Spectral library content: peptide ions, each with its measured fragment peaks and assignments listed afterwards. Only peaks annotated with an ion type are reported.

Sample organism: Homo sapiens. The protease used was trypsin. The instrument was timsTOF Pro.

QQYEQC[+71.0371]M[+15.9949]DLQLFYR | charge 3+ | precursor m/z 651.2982
	338.185	13 "y2"
	403.162	10 "b3-17"
	437.117	23 "int C[+71.0371]M[+15.9949]D"
	485.255	35 "y3"
	549.228	13 "b4"
	598.334	68 "y4"
	709.367	74 "y5-17"
	726.394	100 "y5"
	839.482	12 "y6"
	954.502	42 "y7"
Posterior probability: 99%

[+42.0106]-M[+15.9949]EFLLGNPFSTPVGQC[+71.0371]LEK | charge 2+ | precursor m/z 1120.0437
	390.202	11 "int EFL"
	438.170	15 "a3"
	466.165	41 "b3"
	515.253	4 "b4-64"
	563.286	11 "y4"
	579.249	100 "b4"
	692.336	53 "b5"
	748.363	29 "y6"
	863.386	16 "b7"
	887.453	4 "y16^2"
	944.487	55 "y8"
	1045.550	5 "y9"
	1111.517	5 "p-17^2"
	1132.573	12 "y10"
	1279.640	11 "y11"
	1376.684	25 "y12"
	1490.729	5 "y13"
	1547.744	10 "y14"
Posterior probability: 99%